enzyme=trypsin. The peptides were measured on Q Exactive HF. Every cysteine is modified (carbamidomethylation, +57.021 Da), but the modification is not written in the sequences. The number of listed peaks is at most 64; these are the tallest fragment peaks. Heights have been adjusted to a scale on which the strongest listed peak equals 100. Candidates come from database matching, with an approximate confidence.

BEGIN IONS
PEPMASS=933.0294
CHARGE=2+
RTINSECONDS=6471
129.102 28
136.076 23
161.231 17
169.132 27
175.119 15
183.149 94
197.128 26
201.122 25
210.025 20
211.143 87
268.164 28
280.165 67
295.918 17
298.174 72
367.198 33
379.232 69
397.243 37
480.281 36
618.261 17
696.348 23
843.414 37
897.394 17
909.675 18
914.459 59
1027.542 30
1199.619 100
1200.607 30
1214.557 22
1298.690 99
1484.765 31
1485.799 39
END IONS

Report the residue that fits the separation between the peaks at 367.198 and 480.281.
The observed gap, 113.083, agrees with the residue mass of leucine or isoleucine (L/I), 113.084.

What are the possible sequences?
GIPLSVVTAIAFSELYGK (prob. 99%)

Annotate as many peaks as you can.
1199.619 (y11), 1298.690 (y12), 298.174 (int. PLS), 280.165 (int. PLS-H2O), 914.459 (y8), 397.243 (int. PLSV), 843.414 (y7), 480.281 (y4), 367.198 (y3), 1027.542 (y9), 268.164 (b3), 129.102 (y1-H2O), 696.348 (y6), 136.076 (imm. Y)

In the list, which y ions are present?
y3, y4, y6, y7, y8, y9, y11 and y12.

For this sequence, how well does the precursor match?
Theoretical m/z = 933.0246, thus error = +5.2 ppm.

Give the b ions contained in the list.
b3.

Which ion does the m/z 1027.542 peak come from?
The peak at m/z 1027.542 comes from y9, that is, the last 9 residues (IAFSELYGK), charge 1+.